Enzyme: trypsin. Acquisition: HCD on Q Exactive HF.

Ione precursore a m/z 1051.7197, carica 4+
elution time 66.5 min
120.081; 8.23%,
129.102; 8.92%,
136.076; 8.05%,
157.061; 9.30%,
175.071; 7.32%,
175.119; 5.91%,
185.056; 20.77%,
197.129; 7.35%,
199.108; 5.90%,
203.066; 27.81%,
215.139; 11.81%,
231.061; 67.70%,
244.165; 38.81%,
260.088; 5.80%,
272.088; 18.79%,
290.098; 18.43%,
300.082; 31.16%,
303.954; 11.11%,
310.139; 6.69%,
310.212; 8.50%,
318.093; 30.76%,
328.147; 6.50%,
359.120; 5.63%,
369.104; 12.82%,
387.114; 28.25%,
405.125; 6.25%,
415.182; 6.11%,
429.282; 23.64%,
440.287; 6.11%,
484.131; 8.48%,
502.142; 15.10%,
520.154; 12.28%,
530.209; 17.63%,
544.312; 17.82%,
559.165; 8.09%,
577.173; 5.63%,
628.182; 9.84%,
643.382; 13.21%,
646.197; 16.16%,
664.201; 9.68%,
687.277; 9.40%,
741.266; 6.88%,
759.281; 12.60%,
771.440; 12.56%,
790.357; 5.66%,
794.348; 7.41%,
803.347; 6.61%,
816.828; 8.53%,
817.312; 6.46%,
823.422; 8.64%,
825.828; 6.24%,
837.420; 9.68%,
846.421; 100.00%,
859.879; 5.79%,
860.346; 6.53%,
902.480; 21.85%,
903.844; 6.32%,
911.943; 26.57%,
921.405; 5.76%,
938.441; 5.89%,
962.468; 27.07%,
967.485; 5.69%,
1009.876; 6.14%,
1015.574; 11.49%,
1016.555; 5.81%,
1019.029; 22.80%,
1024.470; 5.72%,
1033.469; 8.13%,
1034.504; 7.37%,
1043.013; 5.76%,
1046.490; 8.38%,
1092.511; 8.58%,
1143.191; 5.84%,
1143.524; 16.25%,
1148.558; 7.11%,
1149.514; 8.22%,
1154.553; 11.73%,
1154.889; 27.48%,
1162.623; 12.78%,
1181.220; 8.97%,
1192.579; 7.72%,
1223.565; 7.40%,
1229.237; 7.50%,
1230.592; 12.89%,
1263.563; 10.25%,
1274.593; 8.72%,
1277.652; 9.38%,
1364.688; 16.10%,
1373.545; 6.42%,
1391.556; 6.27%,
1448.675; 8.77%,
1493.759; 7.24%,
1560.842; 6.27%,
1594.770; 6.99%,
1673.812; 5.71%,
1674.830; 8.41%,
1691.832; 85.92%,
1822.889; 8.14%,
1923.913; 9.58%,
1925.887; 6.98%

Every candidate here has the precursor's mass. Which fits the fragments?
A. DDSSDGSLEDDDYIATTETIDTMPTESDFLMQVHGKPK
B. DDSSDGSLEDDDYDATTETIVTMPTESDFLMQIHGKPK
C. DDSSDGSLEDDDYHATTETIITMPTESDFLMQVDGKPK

C
Match counts for b and y ions: 9 for A, 9 for B and 25 for C.

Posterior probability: 0.99
Annotation: y15^2 = 846.421, y15 = 1691.832, b2 = 231.061, y2 = 244.165, b3-H2O = 300.082, b3 = 318.093, b4-H2O = 387.114, a2 = 203.066, y17^2 = 962.468, y16^2 = 911.943, y4 = 429.282, y8 = 902.480, a3 = 290.098, y5 = 544.312, PTESD internal = 530.209, y30^3+i = 1143.524, b7-H2O = 646.197, y12 = 1364.688, b5-H2O = 502.142, y6 = 643.382, y10 = 1162.623, b8-H2O = 759.281, y7 = 771.440, b5 = 520.154, TI internal = 215.139, y9 = 1015.574, y15-H2O^2 = 837.420, b7 = 664.201, y17 = 1923.913, y11 = 1277.652, SS-H2O internal = 157.061, y1-H2O = 129.102, y15-NH3 = 1674.830, immonium F = 120.081, y16 = 1822.889, b6-H2O = 559.165, immonium Y = 136.076, TI-H2O internal = 197.129, SS internal = 175.071, y13 = 1493.759, y14 = 1594.770, b17-H2O^2 = 903.844, b4 = 405.125, PTES internal = 415.182, PT internal = 199.108, y30^3 = 1143.191, SDG internal = 260.088, y15-H2O = 1673.812, b6 = 577.173